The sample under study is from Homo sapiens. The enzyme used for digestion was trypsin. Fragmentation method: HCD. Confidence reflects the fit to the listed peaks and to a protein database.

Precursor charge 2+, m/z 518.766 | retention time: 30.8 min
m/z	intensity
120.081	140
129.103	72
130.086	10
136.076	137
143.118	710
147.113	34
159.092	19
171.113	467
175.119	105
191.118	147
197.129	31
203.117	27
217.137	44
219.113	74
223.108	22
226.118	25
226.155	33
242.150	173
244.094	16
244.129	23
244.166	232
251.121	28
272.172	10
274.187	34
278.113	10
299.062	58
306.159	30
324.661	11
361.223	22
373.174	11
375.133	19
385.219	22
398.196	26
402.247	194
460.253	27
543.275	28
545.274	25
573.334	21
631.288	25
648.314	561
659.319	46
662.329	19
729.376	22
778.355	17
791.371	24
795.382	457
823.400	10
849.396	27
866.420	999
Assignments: 120.081 immonium F, 143.118 a2, 171.113 b2, 175.119 y1, 191.118 AF-CO internal, 219.113 AF internal, 242.150 b3, 244.094 DQ internal, 274.187 y2, 324.661 y5++, 375.133 MDQ internal, 385.219 y3-NH3, 398.196 y6++, 402.247 y3, 631.288 y5-NH3, 648.314 y5, 778.355 y6-NH3, 795.382 y6, 849.396 y7-NH3, 866.420 y7
Possible sequences:
1. AVAFMDQVR, 99%
Mods: none | Elemental formula: C45H73N13O13S | Calculated monoisotopic mass: 1035.5172 Da | Intensity explained: 79% | Bonds covered: 6 of 8 | Species: Homo sapiens | Precursor neutral mass: 1035.517 Da